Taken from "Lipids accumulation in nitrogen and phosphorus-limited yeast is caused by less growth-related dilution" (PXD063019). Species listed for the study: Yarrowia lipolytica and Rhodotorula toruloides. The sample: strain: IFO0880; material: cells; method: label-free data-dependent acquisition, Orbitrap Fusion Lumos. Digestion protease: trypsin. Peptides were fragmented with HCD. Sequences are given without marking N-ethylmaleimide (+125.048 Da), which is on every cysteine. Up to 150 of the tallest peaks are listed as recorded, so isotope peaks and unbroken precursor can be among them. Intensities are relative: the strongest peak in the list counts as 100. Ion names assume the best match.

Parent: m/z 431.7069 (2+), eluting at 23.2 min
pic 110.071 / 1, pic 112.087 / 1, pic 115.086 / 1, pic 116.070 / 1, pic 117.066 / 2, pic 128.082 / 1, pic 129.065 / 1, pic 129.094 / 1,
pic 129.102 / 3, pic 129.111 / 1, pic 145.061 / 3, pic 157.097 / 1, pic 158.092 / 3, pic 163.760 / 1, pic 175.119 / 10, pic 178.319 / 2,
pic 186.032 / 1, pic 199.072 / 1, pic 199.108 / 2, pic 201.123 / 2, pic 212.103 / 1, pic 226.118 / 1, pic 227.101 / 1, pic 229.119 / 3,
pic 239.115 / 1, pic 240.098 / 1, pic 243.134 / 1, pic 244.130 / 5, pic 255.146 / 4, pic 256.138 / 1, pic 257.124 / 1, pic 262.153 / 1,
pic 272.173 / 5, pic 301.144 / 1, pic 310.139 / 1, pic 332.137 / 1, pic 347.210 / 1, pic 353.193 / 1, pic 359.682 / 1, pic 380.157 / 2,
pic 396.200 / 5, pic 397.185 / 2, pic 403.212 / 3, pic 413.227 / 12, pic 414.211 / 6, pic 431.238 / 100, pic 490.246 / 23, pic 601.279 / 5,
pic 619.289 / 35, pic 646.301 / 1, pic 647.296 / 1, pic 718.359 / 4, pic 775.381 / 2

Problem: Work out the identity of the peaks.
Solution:
y1 175.12
y2 272.17
y3 403.21
y4 490.25
y5 619.29
y6 718.36
y6++ 359.68
y7 775.38
b2 145.06
b3 244.13
y1-NH3 158.09
y2-NH3 255.15
y5-H2O 601.28
y5-H2O++ 301.14
b3-H2O 226.12
a2 117.07
int GV-CO 129.10
int GV 157.10
int VE-CO 201.12
int VE 229.12
immonium R-NH3 112.09

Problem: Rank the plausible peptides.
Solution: SGVESMPR [0.99]

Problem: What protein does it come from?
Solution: Cytochrome oxidase complex assembly protein 1-domain containing protein (FGENESH: predicted gene_5.374, A0A0K3CDI0, Rhodotorula toruloides), residues 69 to 76.

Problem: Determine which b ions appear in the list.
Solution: b2 and b3.